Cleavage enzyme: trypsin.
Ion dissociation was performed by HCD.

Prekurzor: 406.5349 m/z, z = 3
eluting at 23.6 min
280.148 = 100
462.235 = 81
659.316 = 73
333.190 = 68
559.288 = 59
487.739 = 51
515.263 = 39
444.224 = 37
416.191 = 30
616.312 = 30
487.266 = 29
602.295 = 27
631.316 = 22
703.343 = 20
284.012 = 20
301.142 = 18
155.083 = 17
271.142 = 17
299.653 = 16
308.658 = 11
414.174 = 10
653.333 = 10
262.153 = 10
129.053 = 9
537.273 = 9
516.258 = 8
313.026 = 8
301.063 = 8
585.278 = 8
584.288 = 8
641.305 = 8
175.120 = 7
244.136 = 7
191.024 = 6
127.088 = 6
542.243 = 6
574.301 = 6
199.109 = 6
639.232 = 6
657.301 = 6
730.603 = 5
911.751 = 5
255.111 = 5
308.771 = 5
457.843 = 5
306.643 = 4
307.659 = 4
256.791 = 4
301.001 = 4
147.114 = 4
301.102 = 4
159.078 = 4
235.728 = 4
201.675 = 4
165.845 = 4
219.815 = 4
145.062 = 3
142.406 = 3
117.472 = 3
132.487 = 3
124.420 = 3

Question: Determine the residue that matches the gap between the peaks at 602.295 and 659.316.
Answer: They sit 57.021 apart, and that matches glycine (G) (residue mass 57.021).

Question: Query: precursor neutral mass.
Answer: 1216.583 Da. Working: subtract the proton mass 1.00728 from the m/z, then multiply by 3.

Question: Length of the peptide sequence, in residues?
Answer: Residue count: 12.

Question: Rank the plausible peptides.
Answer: DRGSVSGPEASR [0.99]

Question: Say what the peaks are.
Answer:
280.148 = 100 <y_5++>
462.235 = 81 <y_4+>
659.316 = 73 <b_7+>
333.190 = 68 <y_3+>
559.288 = 59 <y_5+>
487.739 = 51 <unassigned>
515.263 = 39 <b_5+>
444.224 = 37 <y_4-H2O+>
416.191 = 30 <b_4+>
616.312 = 30 <y_6+>
487.266 = 29 <a_5+>
602.295 = 27 <b_6+>
631.316 = 22 <a_7+>
703.343 = 20 <y_7+>
284.012 = 20 <unassigned>
301.142 = 18 <unassigned>
155.083 = 17 <internal-GP>
271.142 = 17 <y_5-H2O++>
299.653 = 16 <y_6-H2O++>
308.658 = 11 <y_6++>
414.174 = 10 <unassigned>
653.333 = 10 <unassigned>
262.153 = 10 <y_2+>
129.053 = 9 <unassigned>
537.273 = 9 <unassigned>
516.258 = 8 <unassigned>
313.026 = 8 <unassigned>
301.063 = 8 <unassigned>
585.278 = 8 <unassigned>
584.288 = 8 <b_6-H2O+>
641.305 = 8 <b_7-H2O+>
175.120 = 7 <y_1+>
244.136 = 7 <unassigned>
191.024 = 6 <unassigned>
127.088 = 6 <internal-GP-CO>
542.243 = 6 <unassigned>
574.301 = 6 <a_6+>
199.109 = 6 <unassigned>
639.232 = 6 <unassigned>
657.301 = 6 <unassigned>
730.603 = 5 <unassigned>
911.751 = 5 <unassigned>
255.111 = 5 <b_2-NH3+>
308.771 = 5 <unassigned>
457.843 = 5 <unassigned>
306.643 = 4 <unassigned>
307.659 = 4 <unassigned>
256.791 = 4 <unassigned>
301.001 = 4 <unassigned>
147.114 = 4 <unassigned>
301.102 = 4 <unassigned>
159.078 = 4 <internal-AS>
235.728 = 4 <unassigned>
201.675 = 4 <unassigned>
165.845 = 4 <unassigned>
219.815 = 4 <unassigned>
145.062 = 3 <internal-GS>
142.406 = 3 <unassigned>
117.472 = 3 <unassigned>
132.487 = 3 <unassigned>
124.420 = 3 <unassigned>